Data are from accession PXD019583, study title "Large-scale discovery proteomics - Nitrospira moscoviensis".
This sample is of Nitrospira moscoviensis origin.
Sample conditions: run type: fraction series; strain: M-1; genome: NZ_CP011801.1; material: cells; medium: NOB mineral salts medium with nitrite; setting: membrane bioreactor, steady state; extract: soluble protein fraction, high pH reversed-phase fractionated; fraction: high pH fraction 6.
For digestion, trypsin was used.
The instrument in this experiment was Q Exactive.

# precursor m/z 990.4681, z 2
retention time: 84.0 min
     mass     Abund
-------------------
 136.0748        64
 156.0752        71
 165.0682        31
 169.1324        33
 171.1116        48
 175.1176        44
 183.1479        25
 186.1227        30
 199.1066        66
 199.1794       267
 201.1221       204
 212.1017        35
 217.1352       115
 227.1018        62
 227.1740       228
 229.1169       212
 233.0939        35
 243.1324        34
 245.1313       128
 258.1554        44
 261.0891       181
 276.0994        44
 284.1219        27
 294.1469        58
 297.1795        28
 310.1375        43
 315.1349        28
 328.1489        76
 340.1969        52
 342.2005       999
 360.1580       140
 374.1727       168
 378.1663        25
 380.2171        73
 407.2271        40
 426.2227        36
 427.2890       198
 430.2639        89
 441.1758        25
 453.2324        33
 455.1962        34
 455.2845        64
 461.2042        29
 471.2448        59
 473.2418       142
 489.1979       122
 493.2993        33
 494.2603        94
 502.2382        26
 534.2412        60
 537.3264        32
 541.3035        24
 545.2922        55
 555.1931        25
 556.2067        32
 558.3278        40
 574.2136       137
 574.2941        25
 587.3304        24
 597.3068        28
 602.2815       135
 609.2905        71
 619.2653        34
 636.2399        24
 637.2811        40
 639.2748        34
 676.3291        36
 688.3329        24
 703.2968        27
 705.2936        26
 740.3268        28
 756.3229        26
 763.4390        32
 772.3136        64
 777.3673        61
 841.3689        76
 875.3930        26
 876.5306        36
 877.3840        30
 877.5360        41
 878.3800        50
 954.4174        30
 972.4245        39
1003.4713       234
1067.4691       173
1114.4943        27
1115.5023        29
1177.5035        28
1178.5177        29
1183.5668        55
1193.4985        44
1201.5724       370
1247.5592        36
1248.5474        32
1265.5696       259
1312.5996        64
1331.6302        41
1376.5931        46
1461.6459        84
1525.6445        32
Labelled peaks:
294.1469  y2 +M(+15.99)K
407.2271  y3 +L
494.2603  y4 +S
609.2905  y5 +D
740.3268  y6 +M
841.3689  y7 +T
1067.4691  y9 +PE
534.2412  y9 2+
1265.5696  y11 +PT
1525.6445  y13 +ME
877.3840  y15 2+ +DI
227.1740  b2 +LL
342.2005  b3 +D
455.2845  b4 +I
430.2639  y4-CH4SO
545.2922  y5-CH4SO
676.3291  y6-CH4SO
1003.4713  y9-CH4SO
502.2382  y9-CH4SO 2+
1201.5724  y11-CH4SO
1247.5592  y11-H2O
1248.5474  y11-NH3
1376.5931  y12-H2O
1461.6459  y13-CH4SO
199.1794  a2
427.2890  a4
310.1375  int. EPT-H2O
328.1489  int. EPT
360.1580  int. DIM
374.1727  int. IME
473.2418  int. LDIM
489.1979  int. DIME
574.2136  int. PETMD
Match: LLDIMEPTPETMDSLM(+15.99)K, probability 0.99
Formula: C84H142N18O30S3; Calculated monoisotopic mass: 1978.9301 Da; Intensity explained: 58%; Bond coverage: 11 of 16; Organism: Nitrospira moscoviensis; Order taken from the database: M5-E6, P7-T8, P9-E10, M16-K17